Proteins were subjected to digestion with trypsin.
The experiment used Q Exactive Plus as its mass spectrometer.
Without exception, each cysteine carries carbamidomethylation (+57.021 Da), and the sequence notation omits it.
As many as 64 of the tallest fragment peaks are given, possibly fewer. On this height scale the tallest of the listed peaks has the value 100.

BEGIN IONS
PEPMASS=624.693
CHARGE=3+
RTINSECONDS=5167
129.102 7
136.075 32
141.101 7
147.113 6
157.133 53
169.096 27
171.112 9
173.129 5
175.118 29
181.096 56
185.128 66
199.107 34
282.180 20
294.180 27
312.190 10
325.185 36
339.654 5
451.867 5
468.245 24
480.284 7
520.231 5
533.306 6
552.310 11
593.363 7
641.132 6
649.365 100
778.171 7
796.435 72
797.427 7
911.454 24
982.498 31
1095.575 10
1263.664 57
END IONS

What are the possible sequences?
ALIPTIPALADFPYTIR (confidence 99%)

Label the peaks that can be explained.
imm. Y (136.075), internal PA-CO (141.101), a2 (157.133), internal PA (169.096), internal PT-CO (171.112), y1 (175.118), internal PT-H2O (181.096), b2 (185.128), internal PT (199.107), internal IPA (282.180), internal IPT-H2O (294.180), internal IPT (312.190), y5^2 (325.185), internal PALAD (468.245), y4 (552.310), internal PTIPAL (593.363), y5 (649.365), y6 (796.435), y7 (911.454), y8 (982.498), y9 (1095.575), y11 (1263.664)

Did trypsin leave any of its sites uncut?
None present.

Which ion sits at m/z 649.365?
You are looking at y5 at m/z 649.365, which corresponds to the last 5 residues (PYTIR), charge 1+.

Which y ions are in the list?
y1, y4, y5, y6, y7, y8, y9 and y11.